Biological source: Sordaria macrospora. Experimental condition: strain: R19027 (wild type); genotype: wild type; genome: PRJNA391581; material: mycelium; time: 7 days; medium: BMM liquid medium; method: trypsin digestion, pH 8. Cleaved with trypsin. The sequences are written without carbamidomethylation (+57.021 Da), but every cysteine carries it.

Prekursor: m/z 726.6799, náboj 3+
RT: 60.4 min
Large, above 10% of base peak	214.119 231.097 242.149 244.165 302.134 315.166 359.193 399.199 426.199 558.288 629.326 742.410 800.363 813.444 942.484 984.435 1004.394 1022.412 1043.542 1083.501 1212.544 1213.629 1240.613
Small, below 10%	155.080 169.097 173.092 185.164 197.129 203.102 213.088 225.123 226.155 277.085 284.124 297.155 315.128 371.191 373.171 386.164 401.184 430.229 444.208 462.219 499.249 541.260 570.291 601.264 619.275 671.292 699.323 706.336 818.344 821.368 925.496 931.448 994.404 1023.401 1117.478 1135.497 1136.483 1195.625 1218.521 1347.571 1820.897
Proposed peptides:
1. AAATESSAEM[Oxidation]GLTEALAQADPK (99%)
Backbone bonds with an ion: 15 of 21
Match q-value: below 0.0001
Protein: Glycylpeptide N-tetradecanoyltransferase (SMACR_07452, A0A8S8ZCQ8)
Protein positions: 71-92
Organism: Sordaria macrospora
Measured neutral mass: 2177.018 Da
Order not shown by the fragments: S6-E9, P21-K22
Labelled peaks: y2 (244.165), y6 (629.326), y10 (1043.542), y8 (813.444), y7 (742.410), y9 (942.484), TE internal (231.097), ATE internal (302.134), y5 (558.288), b11 (1022.412), y12 (1213.629), b4 (315.166), b11-H2O (1004.394), b5-H2O (426.199), b3 (214.119), y3 (359.193), y2-H2O (226.155), b13-H2O (1218.521), b5 (444.208), DP internal (213.088), AQAD internal (386.164), y4 (430.229), QAD internal (315.128), b4-H2O (297.155), AT internal (173.092), TE-CO internal (203.102), b12 (1135.497), b9 (818.344), b8-H2O (671.292), ADP internal (284.124), AT-H2O internal (155.080), y5-NH3 (541.260), b14-H2O (1347.571), AATE internal (373.171), y12-H2O (1195.625), EM[Oxidation] internal (277.085), b12-H2O (1117.478)